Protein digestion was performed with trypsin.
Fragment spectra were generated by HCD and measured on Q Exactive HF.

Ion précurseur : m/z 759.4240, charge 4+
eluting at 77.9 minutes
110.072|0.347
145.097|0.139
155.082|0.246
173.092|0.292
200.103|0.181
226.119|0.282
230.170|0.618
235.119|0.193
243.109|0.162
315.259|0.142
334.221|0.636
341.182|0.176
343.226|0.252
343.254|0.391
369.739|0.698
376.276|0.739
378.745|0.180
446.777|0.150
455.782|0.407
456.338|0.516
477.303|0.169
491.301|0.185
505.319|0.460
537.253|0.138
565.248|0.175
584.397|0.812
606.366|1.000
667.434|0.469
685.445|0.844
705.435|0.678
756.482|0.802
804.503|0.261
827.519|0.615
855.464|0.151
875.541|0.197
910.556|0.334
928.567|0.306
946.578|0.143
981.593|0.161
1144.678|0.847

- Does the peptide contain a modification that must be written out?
  Yes, it is modified: a TMT 6/10/11-plex tag on the N-terminus and a TMT 6/10/11-plex tag on K26.

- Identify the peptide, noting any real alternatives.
  1. [TMT6plex]-LLQTAATAAQQGGQANHPTAAVVTEK[TMT6plex] (very high)

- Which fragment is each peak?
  {"imm(H)": 110.072, "internal TA-28": 145.097, "internal TA-18": 155.082, "internal TA": 173.092, "internal AQ": 200.103, "intact tag": 230.170, "internal HP": 235.119, "internal QGG": 243.109, "a1": 315.259, "internal PTAA": 341.182, "b1": 343.254, "y1": 376.276, "b2": 456.338, "y2": 505.319, "b3": 584.397, "y3": 606.366, "b4-18": 667.434, "b4": 685.445, "y4": 705.435, "b5": 756.482, "y5": 804.503, "b6": 827.519, "y6": 875.541, "b7-18": 910.556, "b7": 928.567, "y7": 946.578, "b8-18": 981.593, "y9": 1144.678}